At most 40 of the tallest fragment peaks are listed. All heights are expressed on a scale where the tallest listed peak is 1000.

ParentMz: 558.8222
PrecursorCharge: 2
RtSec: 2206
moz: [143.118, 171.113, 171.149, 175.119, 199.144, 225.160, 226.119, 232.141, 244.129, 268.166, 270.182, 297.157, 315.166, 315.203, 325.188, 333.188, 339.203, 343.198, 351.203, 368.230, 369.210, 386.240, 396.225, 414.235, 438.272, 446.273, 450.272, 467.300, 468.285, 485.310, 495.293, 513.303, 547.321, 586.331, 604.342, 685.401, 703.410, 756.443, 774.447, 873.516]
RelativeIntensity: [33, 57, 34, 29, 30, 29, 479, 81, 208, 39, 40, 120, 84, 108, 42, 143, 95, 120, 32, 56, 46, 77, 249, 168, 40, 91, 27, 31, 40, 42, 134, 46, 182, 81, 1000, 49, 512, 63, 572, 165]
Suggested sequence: GSVVAVGTLTGR
Estimated probability: 99%
Elemental formula: C47H85N15O16 | Protein: Echinoderm microtubule-associated protein-like 1 (EML1, O00423) | Position in protein: 596-607 | Measured neutral mass: 1115.630 Da | Order taken from the database: G1-V3
Fragment ions: VA-28 internal = 143.12, VA internal = 171.11, VV-28 internal = 171.15, y1 = 175.12, VV internal = 199.14, b3-18 = 226.12, y2 = 232.14, b3 = 244.13, VVA internal = 270.18, a4 = 315.20, b4-18 = 325.19, y3 = 333.19, b4 = 343.20, a5 = 386.24, b5-18 = 396.23, b5 = 414.24, y4 = 446.27, a6 = 485.31, b6-18 = 495.29, b6 = 513.30, y5 = 547.32, y6-18 = 586.33, y6 = 604.34, y7-18 = 685.40, y7 = 703.41, y8-18 = 756.44, y8 = 774.45, y9 = 873.52

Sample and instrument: The sample was obtained from Homo sapiens. Fragmentation: HCD.